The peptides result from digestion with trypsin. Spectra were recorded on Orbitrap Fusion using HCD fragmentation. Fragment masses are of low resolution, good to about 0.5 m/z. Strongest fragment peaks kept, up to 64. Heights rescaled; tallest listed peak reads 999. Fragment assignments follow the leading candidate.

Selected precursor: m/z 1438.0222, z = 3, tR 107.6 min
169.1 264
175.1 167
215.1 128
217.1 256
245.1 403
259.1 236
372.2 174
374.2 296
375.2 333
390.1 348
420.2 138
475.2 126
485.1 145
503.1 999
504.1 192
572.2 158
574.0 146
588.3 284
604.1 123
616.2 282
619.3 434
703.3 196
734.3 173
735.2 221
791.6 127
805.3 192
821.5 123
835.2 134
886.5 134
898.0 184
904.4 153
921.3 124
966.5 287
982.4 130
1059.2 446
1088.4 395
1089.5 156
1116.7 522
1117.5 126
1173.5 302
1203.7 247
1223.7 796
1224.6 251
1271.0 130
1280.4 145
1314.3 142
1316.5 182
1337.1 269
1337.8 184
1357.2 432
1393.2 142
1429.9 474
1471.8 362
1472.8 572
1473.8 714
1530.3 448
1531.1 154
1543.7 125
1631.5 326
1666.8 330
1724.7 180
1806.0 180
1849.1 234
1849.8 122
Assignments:
175.1  y1
217.1  a2
245.1  b2
374.2  b3
375.2  y3
475.2  a4
485.1  b4-H2O
503.1  b4
504.1  b4 iso1
588.3  a5
616.2  b5
619.3  y5
703.3  b6
734.3  y6
791.6  y14²⁺
805.3  y7
835.2  y15²⁺
886.5  y8-H2O
904.4  y8
1059.2  y19²⁺
1088.4  y10
1089.5  y10 iso1
1116.7  y20²⁺
1173.5  y21²⁺
1203.7  y11
1223.7  y22²⁺
1271.0  y35³⁺ or y23-H2O²⁺
1280.4  y23²⁺
1316.5  y12
1337.1  y24²⁺
1429.9  y26²⁺
1472.8  y27²⁺
1530.3  y28²⁺
1849.1  y34²⁺
1849.8  b17-NH3
Shortlist:
* LMEEISYDASDLSGQNITIDADYVSKHLDALVADEDLSR, high, 99%
Modified residues: none
Precursor error: +1.6 ppm
Bonds covered: 25 of 38
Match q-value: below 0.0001
Neutral mass: 4311.045 Da
Order not shown by the fragments: L1-M2, Y7-D11, G14-Q15, A21-V24, K26-H27, A30-L31, E35-D36, L37-S38